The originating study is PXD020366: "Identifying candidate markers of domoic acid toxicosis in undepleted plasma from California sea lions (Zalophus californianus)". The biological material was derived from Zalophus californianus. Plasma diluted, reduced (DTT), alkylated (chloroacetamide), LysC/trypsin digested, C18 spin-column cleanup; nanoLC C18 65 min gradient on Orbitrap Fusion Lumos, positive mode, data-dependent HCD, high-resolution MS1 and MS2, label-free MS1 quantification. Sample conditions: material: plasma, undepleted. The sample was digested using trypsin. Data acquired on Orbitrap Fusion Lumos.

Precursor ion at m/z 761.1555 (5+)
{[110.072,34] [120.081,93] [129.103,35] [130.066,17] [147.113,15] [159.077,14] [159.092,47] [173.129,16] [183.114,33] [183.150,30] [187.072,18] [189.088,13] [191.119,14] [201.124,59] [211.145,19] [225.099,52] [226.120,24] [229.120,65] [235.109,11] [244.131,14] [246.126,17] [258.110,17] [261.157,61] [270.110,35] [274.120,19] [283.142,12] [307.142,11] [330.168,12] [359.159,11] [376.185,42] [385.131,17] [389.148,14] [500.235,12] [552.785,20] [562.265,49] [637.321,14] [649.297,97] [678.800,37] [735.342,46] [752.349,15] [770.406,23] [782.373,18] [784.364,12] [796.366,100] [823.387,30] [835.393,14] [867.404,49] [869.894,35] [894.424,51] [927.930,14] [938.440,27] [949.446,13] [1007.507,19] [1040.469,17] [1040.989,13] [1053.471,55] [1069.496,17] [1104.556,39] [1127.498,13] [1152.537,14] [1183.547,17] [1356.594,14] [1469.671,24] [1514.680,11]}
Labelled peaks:
147.113  y1
261.157  y2
376.185  y3
562.265  y4
649.297  y5
796.366  y6
867.404  y7
938.440  y8
1053.471  y9
1152.537  y10
229.120  b2
330.168  b3
129.103  y1-H2O
244.131  y2-NH3
359.159  y3-NH3
201.124  a2
159.077  internal DA-CO
183.150  internal PI-CO
187.072  internal DA
189.088  internal TS
211.145  internal PI
225.099  internal HS
226.120  internal PQ
235.109  internal FS
246.126  internal SW-CO
258.110  internal DAA
274.120  internal SW
283.142  internal PQG
389.148  internal SWD
500.235  internal PSTVD
110.072  immonium H
120.081  immonium F
159.092  immonium W
Top hit: LDTSQDGWHSWPIVHHWPQGPSTVDAAFSWDNK
Probability: 0.90
Chemical formula: C174H237N47O51
Monoisotopic mass: 3800.7397 Da
Precursor error: +0.4 ppm
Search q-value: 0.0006
Protein match: Hemopexin (HPX, A0A6J2C3G1)
Taxon: Zalophus californianus